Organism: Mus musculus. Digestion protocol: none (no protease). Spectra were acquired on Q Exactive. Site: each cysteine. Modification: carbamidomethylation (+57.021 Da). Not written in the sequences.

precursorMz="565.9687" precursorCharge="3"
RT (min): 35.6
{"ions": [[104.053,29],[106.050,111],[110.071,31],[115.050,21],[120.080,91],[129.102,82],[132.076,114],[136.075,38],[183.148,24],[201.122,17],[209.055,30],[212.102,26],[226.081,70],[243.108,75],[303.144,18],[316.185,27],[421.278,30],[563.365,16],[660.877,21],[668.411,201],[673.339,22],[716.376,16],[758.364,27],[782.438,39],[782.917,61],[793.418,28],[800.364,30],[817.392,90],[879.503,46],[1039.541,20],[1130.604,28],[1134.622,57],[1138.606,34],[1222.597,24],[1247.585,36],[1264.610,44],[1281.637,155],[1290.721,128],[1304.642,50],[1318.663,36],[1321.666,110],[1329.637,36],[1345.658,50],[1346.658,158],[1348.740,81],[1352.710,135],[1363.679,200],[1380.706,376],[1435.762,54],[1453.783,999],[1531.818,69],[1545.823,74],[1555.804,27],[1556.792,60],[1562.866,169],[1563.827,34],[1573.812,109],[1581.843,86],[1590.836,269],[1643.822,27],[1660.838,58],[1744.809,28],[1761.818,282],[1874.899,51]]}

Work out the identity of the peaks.
106.050 y1; 136.075 imm. Y; 201.122 y2-18; 212.102 internal PN; 226.081 b2-17; 243.108 b2; 316.185 y3; 563.365 internal PRVPL; 668.411 y6; 782.917 y14-17(2+); 800.364 b7-17; 817.392 b7; 879.503 y8; 1134.622 y11; 1264.610 b11-17; 1281.637 b11; 1290.721 y12; 1352.710 a12; 1363.679 b12-17; 1380.706 b12; 1435.762 y13-18; 1453.783 y13; 1563.827 y14-18; 1573.812 b14-17; 1581.843 y14; 1590.836 b14

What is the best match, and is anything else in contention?
NQYRPTGPNPRVPLS
Certainty: 99%

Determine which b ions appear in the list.
b2, b7, b11, b12 and b14.

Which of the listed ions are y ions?
y1, y3, y6, y8, y11, y12, y13 and y14.

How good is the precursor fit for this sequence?
Theoretical m/z 565.9690; mass error -0.6 ppm.

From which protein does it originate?
Myeloperoxidase (Mpo, P11247), residues 488 to 502.